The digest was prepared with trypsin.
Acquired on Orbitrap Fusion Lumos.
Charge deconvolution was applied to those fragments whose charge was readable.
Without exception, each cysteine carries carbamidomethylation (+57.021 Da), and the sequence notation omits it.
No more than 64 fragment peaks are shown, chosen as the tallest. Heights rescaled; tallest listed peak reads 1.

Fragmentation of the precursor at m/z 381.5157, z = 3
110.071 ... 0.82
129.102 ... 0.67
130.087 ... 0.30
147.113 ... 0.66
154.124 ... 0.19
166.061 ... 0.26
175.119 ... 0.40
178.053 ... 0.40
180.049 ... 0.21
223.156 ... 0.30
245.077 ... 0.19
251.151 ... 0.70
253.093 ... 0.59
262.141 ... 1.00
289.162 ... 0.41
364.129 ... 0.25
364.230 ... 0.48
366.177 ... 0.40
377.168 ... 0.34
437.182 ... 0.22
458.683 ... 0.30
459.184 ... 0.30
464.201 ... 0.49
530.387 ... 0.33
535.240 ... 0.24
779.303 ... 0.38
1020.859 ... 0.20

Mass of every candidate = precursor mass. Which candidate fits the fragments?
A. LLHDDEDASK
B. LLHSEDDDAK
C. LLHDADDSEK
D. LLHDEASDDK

Answer: D

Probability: 99%
Assigned peaks: {"immonium H": 110.071, "y1-H2O": 129.102, "y1-NH3": 130.087, "y1": 147.113, "int LH-CO": 223.156, "int DE": 245.077, "int LH": 251.151, "int HD": 253.093, "y2": 262.141, "b3": 364.230, "int LHD": 366.177, "y3": 377.168, "y8^2": 458.683, "y8^2 M+1": 459.184, "y4": 464.201, "y5": 535.240, "y7": 779.303}